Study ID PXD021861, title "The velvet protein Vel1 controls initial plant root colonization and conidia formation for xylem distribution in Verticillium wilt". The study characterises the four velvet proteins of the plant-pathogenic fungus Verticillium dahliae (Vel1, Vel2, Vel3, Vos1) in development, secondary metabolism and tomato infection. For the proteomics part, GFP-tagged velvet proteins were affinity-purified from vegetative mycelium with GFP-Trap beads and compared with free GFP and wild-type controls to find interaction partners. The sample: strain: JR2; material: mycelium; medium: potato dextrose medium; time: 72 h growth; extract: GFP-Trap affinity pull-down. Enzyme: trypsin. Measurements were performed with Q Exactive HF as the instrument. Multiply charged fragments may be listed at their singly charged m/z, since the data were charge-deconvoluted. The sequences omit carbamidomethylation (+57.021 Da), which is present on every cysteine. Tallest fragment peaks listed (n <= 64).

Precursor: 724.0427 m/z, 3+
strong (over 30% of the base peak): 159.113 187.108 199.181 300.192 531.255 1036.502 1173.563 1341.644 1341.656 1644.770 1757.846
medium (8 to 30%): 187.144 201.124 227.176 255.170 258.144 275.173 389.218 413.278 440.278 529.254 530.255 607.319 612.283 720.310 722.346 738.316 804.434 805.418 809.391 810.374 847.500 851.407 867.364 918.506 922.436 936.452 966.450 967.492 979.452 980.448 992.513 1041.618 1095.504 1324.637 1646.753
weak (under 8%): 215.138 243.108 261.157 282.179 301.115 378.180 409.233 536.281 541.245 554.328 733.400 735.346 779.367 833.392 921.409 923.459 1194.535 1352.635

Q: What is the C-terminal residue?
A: Lysine, symbol K.

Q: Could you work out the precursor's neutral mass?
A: From (m/z − 1.00728) × 3 we get 2169.106 Da.

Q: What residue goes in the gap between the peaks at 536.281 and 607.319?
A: The residue matching the gap of 71.038 is alanine (A), residue mass 71.037.

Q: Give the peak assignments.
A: y2 275.17 | y3 389.22 | y4 536.28 | y5 607.32 | y6 722.35 | y7 809.39 | y9 1036.50 | y10 1173.56 | y12 1341.66 | y14++ 779.37 | y15 1644.77 | y16 1757.85 | y18++ 992.51 | b2 187.11 | b3 300.19 | b4 413.28 | y2-NH3 258.14 | y12-NH3 1324.64 | b3-H2O 282.18 | a2 159.11 | int. LL-CO 199.18 | int. IS 201.12 | int. LL 227.18 | int. NQ 243.11

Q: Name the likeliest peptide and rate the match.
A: SVLLISTDPAHNLSDAFNQK
Probability correct: 99%

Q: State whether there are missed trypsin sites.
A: There are none.

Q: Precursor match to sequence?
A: Using the theoretical m/z of 724.0428, one obtains an error of -0.2 ppm.